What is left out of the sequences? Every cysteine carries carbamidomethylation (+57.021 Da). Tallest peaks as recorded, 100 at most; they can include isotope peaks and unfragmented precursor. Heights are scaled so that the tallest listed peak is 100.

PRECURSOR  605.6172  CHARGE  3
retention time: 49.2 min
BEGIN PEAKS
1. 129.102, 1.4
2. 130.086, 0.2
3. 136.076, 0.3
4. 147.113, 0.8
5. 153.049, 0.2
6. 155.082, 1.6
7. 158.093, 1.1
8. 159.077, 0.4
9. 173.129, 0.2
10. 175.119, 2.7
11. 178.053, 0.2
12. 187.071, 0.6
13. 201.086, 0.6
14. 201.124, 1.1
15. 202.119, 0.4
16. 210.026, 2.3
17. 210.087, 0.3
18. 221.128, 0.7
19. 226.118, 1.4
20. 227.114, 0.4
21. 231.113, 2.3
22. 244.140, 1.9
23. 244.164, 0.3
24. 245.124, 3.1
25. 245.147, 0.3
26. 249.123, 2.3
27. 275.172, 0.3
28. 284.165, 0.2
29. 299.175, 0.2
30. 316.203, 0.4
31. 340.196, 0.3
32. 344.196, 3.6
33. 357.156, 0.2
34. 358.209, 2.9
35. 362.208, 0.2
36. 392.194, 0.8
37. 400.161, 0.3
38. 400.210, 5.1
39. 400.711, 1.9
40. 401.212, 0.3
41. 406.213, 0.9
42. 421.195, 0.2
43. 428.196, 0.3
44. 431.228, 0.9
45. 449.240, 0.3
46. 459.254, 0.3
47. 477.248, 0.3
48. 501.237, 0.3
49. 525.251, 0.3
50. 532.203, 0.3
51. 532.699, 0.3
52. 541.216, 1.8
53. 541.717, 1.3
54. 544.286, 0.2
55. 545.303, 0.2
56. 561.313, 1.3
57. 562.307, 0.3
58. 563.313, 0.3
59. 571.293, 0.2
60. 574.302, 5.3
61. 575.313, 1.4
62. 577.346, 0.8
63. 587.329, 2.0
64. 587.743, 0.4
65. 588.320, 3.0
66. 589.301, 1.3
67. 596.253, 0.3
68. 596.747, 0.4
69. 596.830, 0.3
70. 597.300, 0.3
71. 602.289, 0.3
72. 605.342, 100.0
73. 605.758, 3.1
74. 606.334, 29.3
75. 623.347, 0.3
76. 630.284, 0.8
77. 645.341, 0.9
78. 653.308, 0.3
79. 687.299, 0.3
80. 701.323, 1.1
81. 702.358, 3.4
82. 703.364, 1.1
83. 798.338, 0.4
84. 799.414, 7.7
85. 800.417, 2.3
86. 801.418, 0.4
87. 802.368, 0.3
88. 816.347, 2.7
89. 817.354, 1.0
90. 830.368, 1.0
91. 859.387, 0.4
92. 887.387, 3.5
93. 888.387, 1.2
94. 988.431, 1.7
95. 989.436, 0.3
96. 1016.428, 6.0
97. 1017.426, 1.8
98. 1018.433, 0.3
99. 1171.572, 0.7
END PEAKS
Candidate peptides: {"ADSARGEEAEPGAPAMGAK": "confident"}
Modified residues: none | Monoisotopic mass: 1813.8265 Da | Mass error: +1.8 ppm | Bonds covered: 13 of 18 | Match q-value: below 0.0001
Fragment annotation: y1-18 = 129.102, y1-17 = 130.086, y1 = 147.113, internal-PG = 155.082, a2 = 159.077, b2 = 187.071, internal-EA = 201.086, y2-17 = 201.124, internal-PGA = 226.118, y3 = 275.172, internal-PAMG = 357.156, b8-17^2+ = 400.161, y9^2+ = 400.210, y9^2+ 13C = 400.711, y9^2+ 13C2 = 401.212, y4 = 406.213, internal-PAMGA = 428.196, y5 = 477.248, b5 = 501.237, internal-PGAPAM = 525.251, y6 = 574.302, y7 = 645.341, b7 = 687.299, y8 = 702.358, y8 13C = 703.364, b8-18 = 798.338, y9 = 799.414, y9 13C = 800.417, y9 13C2 = 801.418, b8 = 816.347, b8 13C = 817.354, a9 = 859.387, b9 = 887.387, b9 13C = 888.387, a10 = 988.431, a10 13C = 989.436, b10 = 1016.428, b10 13C = 1017.426, b10 13C2 = 1018.433

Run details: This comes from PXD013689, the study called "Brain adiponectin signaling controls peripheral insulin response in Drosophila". Source organism: Drosophila melanogaster. Experimental condition: material: whole larvae lysate; extract: anti-Myc immunoprecipitation. The digestion used trypsin. Analysis was carried out on Q Exactive.